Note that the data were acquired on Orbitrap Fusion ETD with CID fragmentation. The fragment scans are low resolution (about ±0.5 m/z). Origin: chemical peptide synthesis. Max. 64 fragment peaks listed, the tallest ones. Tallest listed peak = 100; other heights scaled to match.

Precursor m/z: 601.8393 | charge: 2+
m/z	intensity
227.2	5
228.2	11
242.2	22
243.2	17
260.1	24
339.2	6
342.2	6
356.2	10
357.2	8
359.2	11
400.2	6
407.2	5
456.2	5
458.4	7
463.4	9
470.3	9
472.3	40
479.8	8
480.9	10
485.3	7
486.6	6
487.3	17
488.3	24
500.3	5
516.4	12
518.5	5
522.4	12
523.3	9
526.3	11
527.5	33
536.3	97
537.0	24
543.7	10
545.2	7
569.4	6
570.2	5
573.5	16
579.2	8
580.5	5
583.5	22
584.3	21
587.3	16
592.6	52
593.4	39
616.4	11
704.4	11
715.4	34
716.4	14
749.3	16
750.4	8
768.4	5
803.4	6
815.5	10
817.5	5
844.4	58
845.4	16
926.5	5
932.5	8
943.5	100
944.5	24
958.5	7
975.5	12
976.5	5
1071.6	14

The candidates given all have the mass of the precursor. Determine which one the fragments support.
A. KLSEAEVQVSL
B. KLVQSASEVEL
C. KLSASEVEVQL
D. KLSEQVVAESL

Select C (KLSASEVEVQL). Matched b and y ions by option: 5 for A, 3 for B, 15 for C and 5 for D.

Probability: 0.99
Ions assigned: {"b9": 943.5, "b10++": 536.3, "b8": 844.4, "precursor-H2O++": 592.6, "b9++": 472.3, "b7": 715.4, "y2": 260.1, "y4": 488.3, "b2": 242.2, "b5": 487.3, "y5": 587.3, "b8 isotope": 845.4, "y6": 716.4, "b10": 1071.6, "b6": 616.4, "y3": 359.2, "b5-NH3 or y4-H2O": 470.3, "y7": 803.4, "y5-H2O": 569.4, "y3-NH3": 342.2, "b4": 400.2, "b9-NH3": 926.5}